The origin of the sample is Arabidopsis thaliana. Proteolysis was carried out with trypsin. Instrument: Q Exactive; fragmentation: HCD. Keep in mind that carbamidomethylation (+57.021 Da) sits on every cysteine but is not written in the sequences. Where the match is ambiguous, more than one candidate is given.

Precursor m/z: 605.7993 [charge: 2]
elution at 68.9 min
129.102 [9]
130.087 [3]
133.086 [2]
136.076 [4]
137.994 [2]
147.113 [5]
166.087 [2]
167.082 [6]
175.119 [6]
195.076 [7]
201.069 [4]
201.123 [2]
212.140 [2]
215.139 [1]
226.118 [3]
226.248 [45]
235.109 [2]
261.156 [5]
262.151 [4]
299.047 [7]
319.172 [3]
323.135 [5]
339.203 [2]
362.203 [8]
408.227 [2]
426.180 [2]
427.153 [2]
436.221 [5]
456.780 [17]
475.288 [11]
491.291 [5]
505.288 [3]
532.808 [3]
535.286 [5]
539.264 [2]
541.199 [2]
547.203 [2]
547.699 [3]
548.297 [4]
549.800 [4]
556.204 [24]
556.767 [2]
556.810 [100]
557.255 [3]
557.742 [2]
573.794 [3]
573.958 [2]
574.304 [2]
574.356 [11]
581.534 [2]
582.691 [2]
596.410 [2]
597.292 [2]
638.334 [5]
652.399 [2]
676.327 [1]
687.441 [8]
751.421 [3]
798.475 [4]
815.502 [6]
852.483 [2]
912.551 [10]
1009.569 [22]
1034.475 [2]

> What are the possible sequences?
MS(+79.97)PQLVLTNK
Chance of being right: 0.99
Also possible: none in contention

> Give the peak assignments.
  147.113 y1
  261.156 y2
  362.203 y3
  475.288 y4
  574.356 y5
  687.441 y6
  815.502 y7
  912.551 y8
  456.780 y8^2
  299.047 b2
  129.102 y1-H2O
  130.087 y1-NH3
  798.475 y7-NH3
  491.291 y9-H3PO4^2
  201.069 b2-H3PO4
  426.180 b4-H3PO4
  539.264 b5-H3PO4
  638.334 b6-H3PO4
  751.421 b7-H3PO4
  556.810 p-H3PO4^2
  597.292 p-NH3^2
  215.139 int(LT)
  226.118 int(PQ)
  339.203 int(PQL)

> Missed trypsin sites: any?
The peptide contains none.

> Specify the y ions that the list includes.
y1, y2, y3, y4, y5, y6, y7 and y8.